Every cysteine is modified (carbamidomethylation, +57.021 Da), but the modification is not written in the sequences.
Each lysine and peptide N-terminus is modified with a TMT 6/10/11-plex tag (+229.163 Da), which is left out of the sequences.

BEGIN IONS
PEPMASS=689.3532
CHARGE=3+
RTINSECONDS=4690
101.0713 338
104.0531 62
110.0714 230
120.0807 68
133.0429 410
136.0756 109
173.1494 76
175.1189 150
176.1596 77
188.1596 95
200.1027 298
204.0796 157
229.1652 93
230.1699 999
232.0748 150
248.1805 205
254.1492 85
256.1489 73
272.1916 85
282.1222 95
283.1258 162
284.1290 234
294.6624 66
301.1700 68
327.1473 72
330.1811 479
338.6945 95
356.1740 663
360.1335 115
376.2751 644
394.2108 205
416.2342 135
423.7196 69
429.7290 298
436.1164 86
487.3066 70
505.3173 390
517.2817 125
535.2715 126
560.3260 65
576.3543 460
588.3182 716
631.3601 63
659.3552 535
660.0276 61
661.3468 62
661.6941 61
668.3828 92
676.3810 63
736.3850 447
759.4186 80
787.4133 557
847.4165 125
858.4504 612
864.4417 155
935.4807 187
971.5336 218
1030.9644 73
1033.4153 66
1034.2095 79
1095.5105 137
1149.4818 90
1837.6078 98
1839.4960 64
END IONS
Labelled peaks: 376.28 (y1), 505.32 (y2), 576.35 (y3), 736.39 (y4), 864.44 (y5), 935.48 (y6), 1095.51 (y7), 416.23 (b2), 517.28 (b3), 588.32 (b4), 659.36 (b5), 787.41 (b6), 858.45 (b7), 971.53 (b8), 487.31 (y2-H2O), 847.42 (y5-NH3), 423.72 (y5-H2O^2), 560.33 (a4), 631.36 (a5), 759.42 (a6), 200.10 (internal-AQ), 204.08 (internal-CA-CO), 232.07 (internal-CA), 360.13 (internal-CAQ), 101.07 (imm. Q), 133.04 (imm. C(cam)), 230.17 (whole tag)
Best hit: ADTAAQALCAQCAEK
Match confidence: 0.99
Mass error: +1.9 ppm
Backbone bonds with an ion: 13 of 14
From protein: Ras and Rab interactor 3 (Rin3, P59729)
Neutral mass: 2065.038 Da
Order not shown by the fragments: A1-D2

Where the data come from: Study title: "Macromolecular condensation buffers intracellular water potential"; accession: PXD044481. The origin of the sample is Mus musculus. The proteins underwent trypsin digestion. Fragmentation: HCD; instrument: Q Exactive.